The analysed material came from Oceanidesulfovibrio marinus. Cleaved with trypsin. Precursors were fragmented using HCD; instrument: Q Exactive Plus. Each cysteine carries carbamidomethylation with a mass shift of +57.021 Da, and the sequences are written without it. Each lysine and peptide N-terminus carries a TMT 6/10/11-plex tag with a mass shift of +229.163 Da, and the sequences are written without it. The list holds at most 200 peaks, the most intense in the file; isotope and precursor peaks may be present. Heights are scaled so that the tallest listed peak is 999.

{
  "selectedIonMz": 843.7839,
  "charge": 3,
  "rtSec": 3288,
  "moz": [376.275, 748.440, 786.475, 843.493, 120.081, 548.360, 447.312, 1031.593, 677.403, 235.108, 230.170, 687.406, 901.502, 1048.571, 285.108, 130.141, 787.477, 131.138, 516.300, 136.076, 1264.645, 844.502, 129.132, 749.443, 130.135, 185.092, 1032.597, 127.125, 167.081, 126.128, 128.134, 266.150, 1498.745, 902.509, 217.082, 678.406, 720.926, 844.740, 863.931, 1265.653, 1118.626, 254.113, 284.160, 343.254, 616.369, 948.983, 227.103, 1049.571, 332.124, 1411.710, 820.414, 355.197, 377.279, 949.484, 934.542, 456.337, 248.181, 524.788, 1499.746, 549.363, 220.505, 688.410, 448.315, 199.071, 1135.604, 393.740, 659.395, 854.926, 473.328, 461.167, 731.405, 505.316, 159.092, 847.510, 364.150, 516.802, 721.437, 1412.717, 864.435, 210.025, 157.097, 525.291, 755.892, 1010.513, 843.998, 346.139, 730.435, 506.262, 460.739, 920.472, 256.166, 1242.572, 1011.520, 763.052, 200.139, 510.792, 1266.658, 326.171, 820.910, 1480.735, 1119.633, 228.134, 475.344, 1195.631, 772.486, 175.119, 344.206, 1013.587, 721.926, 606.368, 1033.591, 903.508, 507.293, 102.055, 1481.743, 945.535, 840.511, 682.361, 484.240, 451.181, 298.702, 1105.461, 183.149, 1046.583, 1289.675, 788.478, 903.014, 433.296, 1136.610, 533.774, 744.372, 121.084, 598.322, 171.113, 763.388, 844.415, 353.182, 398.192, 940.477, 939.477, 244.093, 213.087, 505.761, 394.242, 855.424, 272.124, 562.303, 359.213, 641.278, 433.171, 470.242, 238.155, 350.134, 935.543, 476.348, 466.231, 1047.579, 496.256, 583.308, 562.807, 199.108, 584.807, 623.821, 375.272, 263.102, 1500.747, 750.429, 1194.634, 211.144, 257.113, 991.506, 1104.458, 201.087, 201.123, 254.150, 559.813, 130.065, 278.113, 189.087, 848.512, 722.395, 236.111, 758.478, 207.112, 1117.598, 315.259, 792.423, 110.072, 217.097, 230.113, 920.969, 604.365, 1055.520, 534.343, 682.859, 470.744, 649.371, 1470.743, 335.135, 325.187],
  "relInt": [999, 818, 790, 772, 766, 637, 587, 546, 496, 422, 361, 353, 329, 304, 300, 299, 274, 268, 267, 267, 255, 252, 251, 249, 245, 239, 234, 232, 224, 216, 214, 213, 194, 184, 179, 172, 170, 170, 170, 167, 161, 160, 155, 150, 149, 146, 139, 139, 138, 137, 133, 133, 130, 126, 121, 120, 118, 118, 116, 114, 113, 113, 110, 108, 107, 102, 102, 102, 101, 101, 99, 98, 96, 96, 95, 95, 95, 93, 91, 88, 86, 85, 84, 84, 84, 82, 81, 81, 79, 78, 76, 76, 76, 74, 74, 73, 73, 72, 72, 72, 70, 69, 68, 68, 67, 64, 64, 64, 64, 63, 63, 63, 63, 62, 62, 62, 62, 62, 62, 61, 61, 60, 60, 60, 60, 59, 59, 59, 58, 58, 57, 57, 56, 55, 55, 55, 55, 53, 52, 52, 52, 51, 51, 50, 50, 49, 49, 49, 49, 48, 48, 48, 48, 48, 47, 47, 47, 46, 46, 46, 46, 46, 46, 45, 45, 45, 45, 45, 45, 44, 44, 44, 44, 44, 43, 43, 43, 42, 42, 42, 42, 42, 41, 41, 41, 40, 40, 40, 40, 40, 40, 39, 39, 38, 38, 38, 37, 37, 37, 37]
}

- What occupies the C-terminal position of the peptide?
  That is lysine (K).

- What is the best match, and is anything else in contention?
  ILCAVDFSEFSPSVAETAK
Confidence: 0.99

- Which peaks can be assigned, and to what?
  y1 (376.275) | y5 (748.440) | b5 (786.475) | imm. F (120.081) | y3 (548.360) | y2 (447.312) | y8 (1031.593) | y4 (677.403) | int. FS (235.108) | tag ion (230.170) | b4 (687.406) | b6 (901.502) | b7 (1048.571) | tag reporter (130.141) | b5 iso1 (787.477) | tag reporter (131.138) | y8^2+ (516.300) | b9 (1264.645) | tag reporter (129.132) | y5 iso1 (749.443) | tag reporter (130.135) | int. SP (185.092) | y8 iso1 (1032.597) | tag reporter (127.125) | int. SP-18 (167.081) | tag reporter (126.128) | tag reporter (128.134) | int. PSV-18 (266.150) | b11 (1498.745) | b6 iso1 (902.509) | int. SE (217.082) | y4 iso1 (678.406) | b9 iso1 (1265.653) | y9 (1118.626) | int. SPS-18 (254.113) | int. PSV (284.160) | b1 (343.254) | b3 (616.369) | y16-17^2+ (948.983) | b7 iso1 (1049.571) | int. DFS-18 (332.124) | b10 (1411.710) | int. PSVA (355.197) | y1 iso1 (377.279) | y16-17^2+ iso1 (949.484) | y7 (934.542) | b2 (456.337) | b11 iso1 (1499.746) | y3 iso1 (549.363) | b4 iso1 (688.410) | y2 iso1 (448.315) | int. SE-18 (199.071) | b8 (1135.604) | y4-18 (659.395) | y6 (847.510) | int. FSE (364.150) | y8^2+ iso1 (516.802) | b10 iso1 (1412.717) | int. SP-28 (157.097) | int. FSE-18 (346.139) | y5-18 (730.435) | b9 iso2 (1266.658) | b11-18 (1480.735) | y9 iso1 (1119.633) | y8-18 (1013.587) | b6 iso2 (903.508) | y8-18^2+ (507.293) | imm. E (102.055) | b11-18 iso1 (1481.743) | int. PSVAE (484.240) | int. SEFS (451.181) | b5 iso2 (788.478) | b8 iso1 (1136.610) | imm. F iso1 (121.084) | int. AV (171.113) | int. SPS (272.124) | int. DFS (350.134) | y7 iso1 (935.543) | int. DF (263.102) | b11 iso2 (1500.747) | int. AE (201.087) | y9^2+ (559.813) | int. SE-28 (189.087) | y6 iso1 (848.512) | int. FS iso1 (236.111) | a5 (758.478) | int. FS-28 (207.112) | b8-18 (1117.598) | a1 (315.259) | int. FS-18 (217.097) | a11 (1470.743)

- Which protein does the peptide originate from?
  Universal stress protein (DQK91_14600, A0A6P1ZEU8), residues 7 to 25.

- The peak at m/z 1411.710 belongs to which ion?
  The annotation at m/z 1411.710 is b10, which stands for the first 10 residues (ILCAVDFSEF), charge 1+.

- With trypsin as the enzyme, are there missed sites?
  No missed sites.

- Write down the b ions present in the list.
  b1, b2, b3, b4, b5, b6, b7, b8, b9, b10 and b11.